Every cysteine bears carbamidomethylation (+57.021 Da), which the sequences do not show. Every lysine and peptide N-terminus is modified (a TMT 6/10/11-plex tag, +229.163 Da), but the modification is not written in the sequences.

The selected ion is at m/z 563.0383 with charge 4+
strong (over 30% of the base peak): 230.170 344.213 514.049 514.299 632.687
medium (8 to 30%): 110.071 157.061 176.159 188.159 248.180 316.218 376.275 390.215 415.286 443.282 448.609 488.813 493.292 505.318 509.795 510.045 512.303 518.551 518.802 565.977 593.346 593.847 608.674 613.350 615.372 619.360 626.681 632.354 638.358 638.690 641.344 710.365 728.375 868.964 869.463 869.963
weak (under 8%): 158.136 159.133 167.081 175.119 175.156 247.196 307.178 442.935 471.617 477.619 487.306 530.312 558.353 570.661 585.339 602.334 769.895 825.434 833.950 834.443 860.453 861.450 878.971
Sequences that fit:
- NVS(ph)ES(ph)PNRKNEK | 99%
Modified residues: phosphorylation on S3 and phosphorylation on S5; Chemical formula: C80[13C]12H158N23[15N]3O34P2; Calculated monoisotopic mass: 2248.1223 Da; Matched intensity: 34%; Bonds covered: 7 of 11; From protein: Peptidyl-prolyl cis-trans isomerase G (PPIG, Q13427); Organism: Homo sapiens; Residues the ladder does not order: S3-S5, P6-R8
Fragment matches:
376.275,y_1
505.318,y_2
619.360,y_3
488.813,y_4²⁺
448.609,y_7³⁺
344.213,b_1
443.282,b_2
487.306,y_2-H2O
602.334,y_3-NH3
558.353,y_5-NH3²⁺
615.372,y_6-NH3²⁺
512.303,b_3-H3PO4
641.344,b_4-H3PO4
316.218,a_1
415.286,a_2
230.170,intact tag

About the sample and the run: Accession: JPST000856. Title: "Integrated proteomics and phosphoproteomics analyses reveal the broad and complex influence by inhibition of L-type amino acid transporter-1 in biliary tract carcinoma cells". The origin of the sample is Homo sapiens. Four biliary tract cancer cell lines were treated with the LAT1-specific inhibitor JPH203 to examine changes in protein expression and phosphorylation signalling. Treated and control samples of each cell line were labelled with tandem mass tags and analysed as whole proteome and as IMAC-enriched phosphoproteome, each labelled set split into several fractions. Sample details: strain: KKU-100; material: biliary tract cancer cells; extract: IMAC phosphopeptide enrichment. The protease used was trypsin. The instrument in this experiment was Q Exactive.